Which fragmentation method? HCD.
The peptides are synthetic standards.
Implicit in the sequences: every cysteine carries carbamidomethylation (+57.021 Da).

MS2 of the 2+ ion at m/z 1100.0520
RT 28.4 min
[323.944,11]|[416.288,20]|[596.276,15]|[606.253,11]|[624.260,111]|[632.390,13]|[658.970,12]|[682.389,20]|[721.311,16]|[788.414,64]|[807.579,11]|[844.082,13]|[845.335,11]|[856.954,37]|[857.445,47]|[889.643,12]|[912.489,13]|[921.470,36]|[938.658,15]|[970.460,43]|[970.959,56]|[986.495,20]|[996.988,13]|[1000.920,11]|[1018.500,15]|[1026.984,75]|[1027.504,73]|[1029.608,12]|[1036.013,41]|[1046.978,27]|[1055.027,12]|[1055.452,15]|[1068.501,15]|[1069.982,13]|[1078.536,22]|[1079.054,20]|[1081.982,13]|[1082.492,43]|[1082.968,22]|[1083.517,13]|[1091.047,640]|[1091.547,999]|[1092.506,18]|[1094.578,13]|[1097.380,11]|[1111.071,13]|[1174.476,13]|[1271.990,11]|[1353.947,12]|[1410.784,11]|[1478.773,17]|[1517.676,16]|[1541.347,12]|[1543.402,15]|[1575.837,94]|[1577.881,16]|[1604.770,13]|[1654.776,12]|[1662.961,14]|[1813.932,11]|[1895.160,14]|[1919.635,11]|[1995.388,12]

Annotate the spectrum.
y(4)	416.288
b(5)-H2O	606.253
b(5)	624.260
y(6)	682.389
b(6)	721.311
y(15)++	788.414
y(16)++	856.954
y(17)++	921.470
b(18)++	970.460
b(18)++ 13C	970.959
b(9)	1018.500
b(19)++	1026.984
p-H2O++	1091.047
p-NH3++	1091.547
y(10)	1094.578
y(14)	1478.773
y(15)	1575.837
b(15)	1654.776

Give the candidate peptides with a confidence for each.
EVEEHPPLSSSPVEHEGVLK
Confidence: almost certain

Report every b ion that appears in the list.
b5, b6, b9, b15, b18 and b19.